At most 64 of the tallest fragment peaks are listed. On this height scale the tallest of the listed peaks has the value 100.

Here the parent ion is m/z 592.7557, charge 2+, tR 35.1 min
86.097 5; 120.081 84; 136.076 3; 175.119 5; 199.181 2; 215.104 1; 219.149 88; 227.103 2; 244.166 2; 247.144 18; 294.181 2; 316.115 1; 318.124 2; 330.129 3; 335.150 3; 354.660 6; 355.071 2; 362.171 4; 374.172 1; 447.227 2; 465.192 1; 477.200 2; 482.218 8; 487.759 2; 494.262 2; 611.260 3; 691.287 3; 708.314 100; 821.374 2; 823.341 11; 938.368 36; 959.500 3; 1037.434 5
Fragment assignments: F immonium at 120.081; y1 at 175.119; int(VD) at 215.104; a2 at 219.149; int(PE) at 227.103; b2 at 247.144; y2-NH3 at 318.124; int(VDD) at 330.129; y2 at 335.150; y5^2 at 354.660; b3 at 362.171; int(PEF) at 374.172; y3-NH3 at 465.192; b4 at 477.200; y3 at 482.218; y4 at 611.260; y5-NH3 at 691.287; y5 at 708.314; y6 at 823.341; y7 at 938.368; y8 at 1037.434
Best hit: FVDDPEFC(cam)R
How sure: very strong, 99%
Backbone bonds with an ion: 8 of 8; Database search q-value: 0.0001; Source protein: Alpha-1,4 glucan phosphorylase (glgP, P73546); Protein positions: 535-543; Taxon: Synechocystis sp.

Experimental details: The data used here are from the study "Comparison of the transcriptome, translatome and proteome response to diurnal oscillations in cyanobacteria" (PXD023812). The material is from Synechocystis sp. PCC 6803 substr. GT-I. Experimental condition: strain: PCC 6803 substrain GT-I; material: cells; medium: BG-11; setting: turbidostat photobioreactor, artificial day-night light regime, 7% CO2. Digested with trypsin. How were the spectra acquired? On Q Exactive HF, using HCD.